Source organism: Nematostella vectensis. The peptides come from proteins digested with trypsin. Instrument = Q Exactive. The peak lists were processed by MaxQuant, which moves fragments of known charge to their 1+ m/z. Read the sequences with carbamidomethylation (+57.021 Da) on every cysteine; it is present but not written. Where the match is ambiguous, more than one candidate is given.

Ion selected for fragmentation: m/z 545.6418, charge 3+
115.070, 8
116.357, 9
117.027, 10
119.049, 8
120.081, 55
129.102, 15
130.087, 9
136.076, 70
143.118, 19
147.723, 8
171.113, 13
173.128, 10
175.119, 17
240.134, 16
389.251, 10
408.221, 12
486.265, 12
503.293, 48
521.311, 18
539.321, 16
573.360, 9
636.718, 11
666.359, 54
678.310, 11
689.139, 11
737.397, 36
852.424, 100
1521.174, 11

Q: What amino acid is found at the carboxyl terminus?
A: Residue: arginine (R).

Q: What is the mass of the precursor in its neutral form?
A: The value is 1633.904 Da, the product of (m/z − 1.00728) and 3.

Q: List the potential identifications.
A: VASVISLLDAYNLTR (99%)

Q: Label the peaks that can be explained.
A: imm. Y 136.076, a2 143.118, b2 171.113, y1 175.119, b3-H2O 240.134, y3 389.251, y4-NH3 486.265, y4 503.293, b6-H2O 539.321, y5 666.359, y6 737.397, y7 852.424

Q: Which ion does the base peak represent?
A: m/z 852.424: y7, the last 7 residues (DAYNLTR), charge 1+.

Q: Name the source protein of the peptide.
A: Replication factor C subunit 1 (NEMVEDRAFT_v1g132328, A7SUL3), residues 657 to 671.